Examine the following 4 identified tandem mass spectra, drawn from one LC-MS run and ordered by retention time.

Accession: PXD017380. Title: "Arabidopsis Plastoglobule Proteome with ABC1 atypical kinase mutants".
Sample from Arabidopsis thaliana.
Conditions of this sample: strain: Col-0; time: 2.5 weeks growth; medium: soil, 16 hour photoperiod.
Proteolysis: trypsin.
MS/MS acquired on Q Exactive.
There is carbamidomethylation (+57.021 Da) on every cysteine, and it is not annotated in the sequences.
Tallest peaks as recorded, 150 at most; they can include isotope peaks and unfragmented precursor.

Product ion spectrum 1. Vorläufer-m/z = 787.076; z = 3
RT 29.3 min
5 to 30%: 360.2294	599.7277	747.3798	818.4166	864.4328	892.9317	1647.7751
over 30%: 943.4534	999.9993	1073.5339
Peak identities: 360.23 is b3, 747.38 is y8, 818.42 is y9, 864.43 is y17²⁺, 892.93 is y18²⁺, 943.45 is y19²⁺, 1000.00 is y20²⁺, 1073.53 is y21²⁺
Leading candidate: VIFITGTDEHGEKIATSAAANGR isolated at M+1, probability 0.90

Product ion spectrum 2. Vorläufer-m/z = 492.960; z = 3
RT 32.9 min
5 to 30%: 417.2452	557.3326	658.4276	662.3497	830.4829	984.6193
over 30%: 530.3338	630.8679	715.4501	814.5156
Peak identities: 417.25 is y3, 530.33 is y4, 557.33 is y10²⁺, 630.87 is y11²⁺, 658.43 is y5, 662.35 is b6, 715.45 is y6, 814.52 is y7, 984.62 is y9
Leading candidate: SKFEGLVGKLIER isolated at M+1, probability 0.99

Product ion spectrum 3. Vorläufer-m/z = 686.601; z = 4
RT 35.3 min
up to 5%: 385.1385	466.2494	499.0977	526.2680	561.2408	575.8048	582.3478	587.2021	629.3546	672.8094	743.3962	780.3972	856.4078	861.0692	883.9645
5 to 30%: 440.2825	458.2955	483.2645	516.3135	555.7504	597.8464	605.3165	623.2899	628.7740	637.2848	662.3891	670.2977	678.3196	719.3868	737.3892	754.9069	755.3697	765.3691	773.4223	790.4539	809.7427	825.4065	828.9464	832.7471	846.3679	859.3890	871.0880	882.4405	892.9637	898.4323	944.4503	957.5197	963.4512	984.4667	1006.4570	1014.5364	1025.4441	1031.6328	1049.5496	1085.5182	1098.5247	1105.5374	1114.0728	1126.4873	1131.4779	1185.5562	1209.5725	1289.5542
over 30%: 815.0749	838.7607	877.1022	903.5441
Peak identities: 440.28 is y4-H2O, 458.30 is y4, 516.31 is y9²⁺, 597.85 is y10²⁺, 662.39 is y6, 719.39 is y12²⁺, 754.91 is y13²⁺, 773.42 is y7-NH3, 790.45 is y7, 815.07 is y21³⁺, 838.76 is y22³⁺, 877.10 is y23³⁺, 883.96 is y15-H2O²⁺, 892.96 is y15²⁺, 903.54 is y8, 1031.63 is y9, 1049.55 is y18²⁺, 1105.54 is y19-NH3²⁺, 1114.07 is y19²⁺
Leading candidate: IDASEEANKEFANEYKIQGFPTLK isolated at M+1, probability 0.99

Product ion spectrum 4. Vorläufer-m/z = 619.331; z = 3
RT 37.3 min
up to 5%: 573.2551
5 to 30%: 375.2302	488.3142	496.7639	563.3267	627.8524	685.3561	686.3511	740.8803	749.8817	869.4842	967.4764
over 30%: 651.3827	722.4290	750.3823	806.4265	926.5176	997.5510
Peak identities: 375.23 is y3, 488.31 is y4, 563.33 is y10²⁺, 627.85 is y11²⁺, 651.38 is y5, 685.36 is y12²⁺, 722.43 is y6, 740.88 is y13-H2O²⁺, 749.88 is y13²⁺, 750.38 is y13²⁺ 13C, 806.43 is y14²⁺, 869.48 is y7, 926.52 is y8, 967.48 is b9-H2O, 997.55 is y9
Leading candidate: ELIEDEKAGFAYLSLR isolated at M+2, probability 0.99